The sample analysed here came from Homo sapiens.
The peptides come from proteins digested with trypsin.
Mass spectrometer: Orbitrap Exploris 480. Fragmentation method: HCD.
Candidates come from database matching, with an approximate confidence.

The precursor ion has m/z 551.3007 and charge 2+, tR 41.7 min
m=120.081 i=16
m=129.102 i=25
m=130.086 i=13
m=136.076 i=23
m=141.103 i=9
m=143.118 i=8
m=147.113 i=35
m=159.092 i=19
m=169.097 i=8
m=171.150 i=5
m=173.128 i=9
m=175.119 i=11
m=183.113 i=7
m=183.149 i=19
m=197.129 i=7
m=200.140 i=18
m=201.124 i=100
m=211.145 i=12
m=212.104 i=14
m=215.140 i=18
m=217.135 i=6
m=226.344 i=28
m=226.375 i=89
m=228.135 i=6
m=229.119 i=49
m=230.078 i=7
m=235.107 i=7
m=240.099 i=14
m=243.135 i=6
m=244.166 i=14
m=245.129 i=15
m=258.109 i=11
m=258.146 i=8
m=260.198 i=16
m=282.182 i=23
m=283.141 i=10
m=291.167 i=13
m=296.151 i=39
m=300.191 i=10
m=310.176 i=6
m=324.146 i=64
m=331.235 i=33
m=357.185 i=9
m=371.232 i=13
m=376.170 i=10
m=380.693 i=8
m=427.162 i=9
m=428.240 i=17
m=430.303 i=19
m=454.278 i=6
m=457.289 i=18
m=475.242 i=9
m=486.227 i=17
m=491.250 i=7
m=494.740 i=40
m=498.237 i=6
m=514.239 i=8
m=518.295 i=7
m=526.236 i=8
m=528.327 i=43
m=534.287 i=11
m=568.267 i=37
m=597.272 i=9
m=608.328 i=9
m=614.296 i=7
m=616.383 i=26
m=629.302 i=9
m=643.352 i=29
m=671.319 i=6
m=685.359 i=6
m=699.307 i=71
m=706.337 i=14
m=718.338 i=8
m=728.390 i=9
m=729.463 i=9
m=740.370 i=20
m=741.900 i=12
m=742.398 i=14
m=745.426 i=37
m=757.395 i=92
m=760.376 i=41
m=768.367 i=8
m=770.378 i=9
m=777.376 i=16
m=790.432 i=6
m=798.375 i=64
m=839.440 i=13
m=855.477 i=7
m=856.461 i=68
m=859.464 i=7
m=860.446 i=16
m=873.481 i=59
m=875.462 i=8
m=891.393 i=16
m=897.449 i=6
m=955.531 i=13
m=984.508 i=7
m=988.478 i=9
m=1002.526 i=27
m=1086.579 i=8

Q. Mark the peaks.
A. 129.102 y1-H2O, 130.086 y1-NH3, 147.113 y1, 159.092 immonium W, 201.124 a2, 229.119 b2, 260.198 y2, 331.235 y3, 428.240 y7-H2O++, 430.303 y4, 616.383 y5, 745.426 y6, 855.477 y7-H2O, 856.461 y7-NH3, 873.481 y7, 984.508 y8-H2O, 1002.526 y8

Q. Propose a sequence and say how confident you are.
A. VEQEWVAIK
Confidence in the match: 0.99
Probably mixed in: HWPFMVVNDAGRPK/3 at m/z 551.95, with 244.166 y2, 324.146 b2, 457.289 y4, 528.327 y5, 568.267 b4, 643.352 y6, 699.307 b5, 757.395 y7, 798.375 b6, 897.449 b7, 955.531 y9, 1086.579 y10